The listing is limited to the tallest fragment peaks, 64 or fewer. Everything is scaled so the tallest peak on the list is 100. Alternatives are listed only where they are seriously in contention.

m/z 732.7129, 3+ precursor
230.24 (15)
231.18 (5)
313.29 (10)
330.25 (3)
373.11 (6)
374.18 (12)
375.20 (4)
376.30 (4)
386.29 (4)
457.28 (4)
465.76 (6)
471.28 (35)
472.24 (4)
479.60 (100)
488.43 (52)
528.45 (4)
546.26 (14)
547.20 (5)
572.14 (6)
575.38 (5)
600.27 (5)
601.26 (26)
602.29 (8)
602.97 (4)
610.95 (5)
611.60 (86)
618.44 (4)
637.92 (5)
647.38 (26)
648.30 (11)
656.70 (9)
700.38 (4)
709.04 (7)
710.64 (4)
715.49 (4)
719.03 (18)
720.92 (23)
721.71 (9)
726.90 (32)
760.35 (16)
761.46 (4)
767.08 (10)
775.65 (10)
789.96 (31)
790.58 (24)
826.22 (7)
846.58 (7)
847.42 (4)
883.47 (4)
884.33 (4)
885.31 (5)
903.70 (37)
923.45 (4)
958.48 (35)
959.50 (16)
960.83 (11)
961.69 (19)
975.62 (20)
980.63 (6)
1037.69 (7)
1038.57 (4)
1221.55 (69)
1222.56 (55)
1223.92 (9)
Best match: QFDNLK[+229.1629]PSGGYITGDQAR
Est. probability: 0.99
Could also be: none in contention
Mods: a TMT 6/10/11-plex tag on K6 | Mass error: -0.2 ppm | Matched intensity: 61% | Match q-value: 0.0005 | Neutral mass: 2195.117 Da | Order not fixed by the main ion series: Q1-F2, P7-G10, G14-D15, Q16-R18
Explained peaks:
230.24 (15) = ?
231.18 (5) = ?
313.29 (10) = ?
330.25 (3) = ?
373.11 (6) = b(3)-H2O
374.18 (12) = y(3)
375.20 (4) = y(3) isotope
376.30 (4) = ?
386.29 (4) = ?
457.28 (4) = ?
465.76 (6) = ?
471.28 (35) = ?
472.24 (4) = ?
479.60 (100) = ?
488.43 (52) = b(6)++
528.45 (4) = ?
546.26 (14) = y(5)
547.20 (5) = y(5) isotope
572.14 (6) = ?
575.38 (5) = ?
600.27 (5) = ?
601.26 (26) = b(5)-NH3
602.29 (8) = b(5)-NH3 isotope
602.97 (4) = ?
610.95 (5) = ?
611.60 (86) = y(12)++
618.44 (4) = ?
637.92 (5) = ?
647.38 (26) = y(6)
648.30 (11) = y(6) isotope
656.70 (9) = ?
700.38 (4) = ?
709.04 (7) = ?
710.64 (4) = ?
715.49 (4) = ?
719.03 (18) = b(11)++
720.92 (23) = ?
721.71 (9) = ?
726.90 (32) = prec-H2O+++
760.35 (16) = y(7)
761.46 (4) = y(7) isotope
767.08 (10) = ?
775.65 (10) = b(12)++
789.96 (31) = y(13)++
790.58 (24) = ?
826.22 (7) = ?
846.58 (7) = y(14)++
847.42 (4) = ?
883.47 (4) = ?
884.33 (4) = ?
885.31 (5) = ?
903.70 (37) = y(15)++
923.45 (4) = y(8)
958.48 (35) = b(6)-NH3
959.50 (16) = b(6)-NH3 isotope
960.83 (11) = y(16)++
961.69 (19) = ?
975.62 (20) = b(6)
980.63 (6) = ?
1037.69 (7) = ?
1038.57 (4) = ?
1221.55 (69) = y(12)
1222.56 (55) = y(12) isotope
1223.92 (9) = ?

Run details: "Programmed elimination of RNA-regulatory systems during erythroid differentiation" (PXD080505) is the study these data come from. Species listed for the study: Homo sapiens and Mus musculus. Recorded for this sample: material: sorted blood reticulocytes; method: TMT multiplexed, SPS-MS3 with FAIMS; fraction: BPRP fraction 02. The digesting enzyme was trypsin. Fragment ions were generated by CID. MS2 resolution: low (0.5 m/z tolerance).